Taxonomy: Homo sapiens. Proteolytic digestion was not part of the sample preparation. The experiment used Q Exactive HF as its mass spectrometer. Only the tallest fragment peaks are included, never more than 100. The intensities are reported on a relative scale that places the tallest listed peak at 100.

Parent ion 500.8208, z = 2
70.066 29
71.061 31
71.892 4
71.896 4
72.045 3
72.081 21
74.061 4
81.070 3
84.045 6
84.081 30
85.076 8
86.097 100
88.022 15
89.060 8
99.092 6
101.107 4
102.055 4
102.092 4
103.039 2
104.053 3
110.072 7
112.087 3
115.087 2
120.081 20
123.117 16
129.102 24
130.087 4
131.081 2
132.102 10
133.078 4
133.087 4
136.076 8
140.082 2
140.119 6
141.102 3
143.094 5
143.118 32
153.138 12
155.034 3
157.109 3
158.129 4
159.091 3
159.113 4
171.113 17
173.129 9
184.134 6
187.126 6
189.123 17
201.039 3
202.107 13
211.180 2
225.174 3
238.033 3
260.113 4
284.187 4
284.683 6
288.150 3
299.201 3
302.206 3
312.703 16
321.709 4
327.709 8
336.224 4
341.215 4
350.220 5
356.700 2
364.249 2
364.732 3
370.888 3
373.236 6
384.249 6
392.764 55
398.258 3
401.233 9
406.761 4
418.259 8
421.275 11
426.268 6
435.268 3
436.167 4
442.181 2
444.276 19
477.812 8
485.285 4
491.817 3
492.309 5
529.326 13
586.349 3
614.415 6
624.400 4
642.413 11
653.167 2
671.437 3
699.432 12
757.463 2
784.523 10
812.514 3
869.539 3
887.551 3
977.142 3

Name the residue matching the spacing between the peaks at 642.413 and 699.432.
The gap equals 57.019 and corresponds to glycine (G), which has a residue mass of 57.021.

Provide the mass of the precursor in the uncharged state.
With 1.00728 as the proton mass, (m/z − 1.00728) × 2 = 999.627 Da.

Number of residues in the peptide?
A total of 9 residues.

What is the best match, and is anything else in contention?
RMIKLGLGI
Certainty: almost certain, 99%

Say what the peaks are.
84.081,Imm-K-NH3
86.097,Imm-L/I
101.107,Imm-K
104.053,Imm-M
112.087,Imm-R-NH3
132.102,y(1)
171.113,y(2)-H2O
189.123,y(2)
288.150,b(2)
302.206,y(3)
312.703,b(5)-H2O++
321.709,b(5)++
341.215,b(6)-H2O++
350.220,b(6)++
373.236,a(3)
401.233,b(3)
406.761,b(7)++
426.268,b(8)-H2O++
435.268,b(8)++
491.817,prec-H2O++
492.309,prec-NH3++
529.326,b(4)
614.415,a(5)
624.400,b(5)-H2O
642.413,b(5)
671.437,a(6)
699.432,b(6)
784.523,a(7)
812.514,b(7)
869.539,b(8)

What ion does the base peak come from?
The m/z 86.097 peak is Imm-L/I, meaning the immonium ion of leucine or isoleucine.

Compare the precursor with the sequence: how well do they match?
Calc. m/z 500.8204, error +0.7 ppm.

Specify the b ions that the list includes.
b2, b3, b4, b5, b6, b7 and b8.

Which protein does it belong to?
Heat shock protein HSP 90-alpha (HSP90AA1, P07900), residues 690 to 698; number of other genes with the same peptide: 1.